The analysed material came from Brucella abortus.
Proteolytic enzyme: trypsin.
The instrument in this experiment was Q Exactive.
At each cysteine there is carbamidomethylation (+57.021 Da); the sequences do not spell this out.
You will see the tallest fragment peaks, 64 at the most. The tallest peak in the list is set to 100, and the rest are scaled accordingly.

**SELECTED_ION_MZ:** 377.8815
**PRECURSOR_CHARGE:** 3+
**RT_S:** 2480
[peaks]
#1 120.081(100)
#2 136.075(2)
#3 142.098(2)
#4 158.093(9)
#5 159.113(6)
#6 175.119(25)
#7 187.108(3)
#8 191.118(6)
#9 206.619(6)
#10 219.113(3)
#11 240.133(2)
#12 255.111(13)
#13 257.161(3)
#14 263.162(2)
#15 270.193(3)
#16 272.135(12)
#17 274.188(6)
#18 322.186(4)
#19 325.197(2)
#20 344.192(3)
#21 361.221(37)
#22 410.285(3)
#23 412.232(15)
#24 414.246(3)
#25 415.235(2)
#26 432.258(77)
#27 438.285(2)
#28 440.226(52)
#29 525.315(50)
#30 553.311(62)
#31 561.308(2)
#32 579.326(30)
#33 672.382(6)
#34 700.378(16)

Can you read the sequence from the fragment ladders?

From precursor m/z 377.8815 and charge 3+, the neutral mass comes to 1130.623 Da.

y series (read from the C-terminus; start 19.018, water plus a proton):
y1 175.119: +156.101 = R
y2 274.188: +99.069 = V
y3 361.221: +87.033 = S
y4 432.258: +71.037 = A
y5 579.326: +147.068 = F
From: last y ion; to: whole peptide (MH+); difference: 552.30 = residues left unassigned

The b series is read from the N-terminus and starts from a proton (1.007):
b2 272.135: +271.128 = perhaps D + R (order unknown)
b4 440.226: +168.091 = perhaps A + P (order unknown)
b5 553.311: +113.085 = L/I
b6 700.378: +147.067 = F

Reading, N- to C-terminus: [271.128][168.091]LFASVR (unresolved stretches are given as masses). L is written for L/I.

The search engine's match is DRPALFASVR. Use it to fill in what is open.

The gap of 271.128 is DR, calculated 271.128.
The gap of 168.091 is PA, calculated 168.090.
The whole peptide comes to 1130.620 Da, against 1130.623 measured.

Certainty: 99%
Ion assignments: y1 (175.119) | y2 (274.188) | y3 (361.221) | y4 (432.258) | y5 (579.326) | b2 (272.135) | b4 (440.226) | b5 (553.311) | b6 (700.378) | y1-NH3 (158.093) | y2-NH3 (257.161) | y3-NH3 (344.192) | y4-H2O (414.246) | y4-NH3 (415.235) | b2-NH3 (255.111) | a4 (412.232) | a5 (525.315) | a6 (672.382) | internal SV-CO (159.113) | internal SV (187.108) | internal FA-CO (191.118) | internal FA (219.113) | internal RPA (325.197) | internal RPAL (438.285) | immonium F (120.081)